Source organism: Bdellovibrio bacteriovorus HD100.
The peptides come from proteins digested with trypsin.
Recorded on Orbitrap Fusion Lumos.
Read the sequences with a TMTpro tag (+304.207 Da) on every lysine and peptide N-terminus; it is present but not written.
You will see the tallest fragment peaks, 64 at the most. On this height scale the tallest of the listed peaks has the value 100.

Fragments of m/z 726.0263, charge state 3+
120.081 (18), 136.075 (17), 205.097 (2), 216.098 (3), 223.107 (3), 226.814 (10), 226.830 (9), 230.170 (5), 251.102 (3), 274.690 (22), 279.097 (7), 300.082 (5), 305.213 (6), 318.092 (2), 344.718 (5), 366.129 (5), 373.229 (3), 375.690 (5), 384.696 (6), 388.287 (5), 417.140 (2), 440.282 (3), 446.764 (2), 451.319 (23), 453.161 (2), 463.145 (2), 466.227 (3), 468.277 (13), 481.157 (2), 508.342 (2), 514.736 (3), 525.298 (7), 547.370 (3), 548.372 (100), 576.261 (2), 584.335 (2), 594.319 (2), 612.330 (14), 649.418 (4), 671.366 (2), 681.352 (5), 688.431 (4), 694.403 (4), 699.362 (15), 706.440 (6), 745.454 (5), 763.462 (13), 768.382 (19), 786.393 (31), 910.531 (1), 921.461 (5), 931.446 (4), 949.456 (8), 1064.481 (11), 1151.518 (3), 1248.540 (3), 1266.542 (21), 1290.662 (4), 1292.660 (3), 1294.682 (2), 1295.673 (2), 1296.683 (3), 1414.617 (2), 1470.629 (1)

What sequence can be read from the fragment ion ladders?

Precursor (3+) at m/z 726.0263: neutral mass 2175.057 Da.

Start at 19.018 (water plus a proton) and follow the y series from the C-terminus:
y1 451.319: +432.301 = K(+304.21)
y2 548.372: +97.053 = P
y3 649.418: +101.046 = T
y4 706.440: +57.022 = G
y5 763.462: +57.022 = G
y6 910.531: +147.069 = F
What remains between the final y ion and the whole peptide (MH+)? 1265.53 = a gap, left open

b series, read from the N-terminus, starting from a proton (1.007):
b1 468.277: +467.270 = Y with the terminal +304.21
b2 525.298: +57.021 = G
b3 612.330: +87.032 = S
b4 699.362: +87.032 = S
b5 786.393: +87.031 = S
b6 949.456: +163.063 = Y
b7 1064.481: +115.025 = D
b8 1151.518: +87.037 = S
b9 1266.542: +115.024 = D
b11 1470.629: +204.087 = perhaps F + G (order unknown)

Peptide: YGSSSYDSDFGGTPK | calculated mass: 2175.062 Da.

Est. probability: 99%
Peaks accounted for: 120.081: imm(F) | 136.075: imm(Y) | 205.097: int. FG | 216.098: int. GGT | 223.107: int. SY-CO | 251.102: int. SY | 274.690: y2^2+ | 279.097: int. YD | 300.082: int. DSD-H2O | 305.213: whole tag | 318.092: int. DSD | 344.718: y4-H2O^2+ | 366.129: int. SYD | 373.229: y5-H2O^2+ | 440.282: a1 | 446.764: y6-H2O^2+ | 451.319: y1 | 453.161: int. SSYD | 468.277: b1 | 481.157: int. YDSD | 525.298: b2 | 548.372: y2 | 584.335: a3 | 594.319: b3-H2O | 612.330: b3 | 649.418: y3 | 671.366: a4 | 681.352: b4-H2O | 688.431: y4-H2O | 699.362: b4 | 706.440: y4 | 745.454: y5-H2O | 763.462: y5 | 768.382: b5-H2O | 786.393: b5 | 910.531: y6 | 921.461: a6 | 931.446: b6-H2O | 949.456: b6 | 1064.481: b7 | 1151.518: b8 | 1248.540: b9-H2O | 1266.542: b9 | 1470.629: b11